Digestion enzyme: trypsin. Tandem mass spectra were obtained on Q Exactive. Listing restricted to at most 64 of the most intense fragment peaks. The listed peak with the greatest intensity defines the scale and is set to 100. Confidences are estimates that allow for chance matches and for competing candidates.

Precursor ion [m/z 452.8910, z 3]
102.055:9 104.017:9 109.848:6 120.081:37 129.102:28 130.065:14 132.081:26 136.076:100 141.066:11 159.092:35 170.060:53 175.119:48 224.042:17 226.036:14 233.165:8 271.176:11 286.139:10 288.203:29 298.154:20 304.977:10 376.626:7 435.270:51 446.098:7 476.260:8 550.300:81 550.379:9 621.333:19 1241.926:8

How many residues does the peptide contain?
10 residues in total.

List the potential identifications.
WKEEYADFIR
Assignment confidence: 0.99

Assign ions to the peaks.
175.119 -> y1, 288.203 -> y2, 435.270 -> y3, 550.300 -> y4, 621.333 -> y5, 271.176 -> y2-17, 298.154 -> b2-17, 102.055 -> immonium E, 120.081 -> immonium F, 136.076 -> immonium Y, 159.092 -> immonium W